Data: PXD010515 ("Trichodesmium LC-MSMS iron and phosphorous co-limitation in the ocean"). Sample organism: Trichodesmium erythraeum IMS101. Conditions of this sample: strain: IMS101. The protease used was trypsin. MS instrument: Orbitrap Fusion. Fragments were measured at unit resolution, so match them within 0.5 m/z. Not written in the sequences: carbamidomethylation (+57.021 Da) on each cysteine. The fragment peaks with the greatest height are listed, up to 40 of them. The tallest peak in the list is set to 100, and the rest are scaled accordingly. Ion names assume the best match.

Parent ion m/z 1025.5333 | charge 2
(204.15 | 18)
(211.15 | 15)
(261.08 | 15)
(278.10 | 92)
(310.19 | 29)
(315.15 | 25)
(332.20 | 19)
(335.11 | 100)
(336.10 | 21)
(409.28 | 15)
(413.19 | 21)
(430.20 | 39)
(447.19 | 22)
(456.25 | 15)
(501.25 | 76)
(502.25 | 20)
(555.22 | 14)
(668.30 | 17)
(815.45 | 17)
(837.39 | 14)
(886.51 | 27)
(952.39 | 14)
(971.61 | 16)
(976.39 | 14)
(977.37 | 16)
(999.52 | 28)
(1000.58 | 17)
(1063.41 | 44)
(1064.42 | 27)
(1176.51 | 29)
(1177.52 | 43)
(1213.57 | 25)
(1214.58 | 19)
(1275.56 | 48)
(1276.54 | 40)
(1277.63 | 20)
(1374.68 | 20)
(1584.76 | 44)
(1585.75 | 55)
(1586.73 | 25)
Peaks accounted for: 204.15 (y2 +GK), 332.20 (y3 +Q), 447.19 (y4 +D), 837.39 (y7 +NFE), 952.39 (y8 +D), 456.25 (b4), 555.22 (b5 +V), 668.30 (b6 +I), 815.45 (b7 +F), 886.51 (b8 +A), 999.52 (b9 +L), 1213.57 (b11 +VD), 315.15 (y3-NH3), 430.20 (y4-NH3), 310.19 (b3-NH3), 1585.75 (b14-H2O), 971.61 (a9), 1000.58 (b9 iso1), 1214.58 (b11 iso1)
Best hit: LRGEVIFALVDNFEDQGK
Confidence: 99%
Modified residues: none | Chemical formula: C92H144N24O29 | Cleavages seen: 11 of 17 | Species: Trichodesmium erythraeum | Observed mass: 2049.052 Da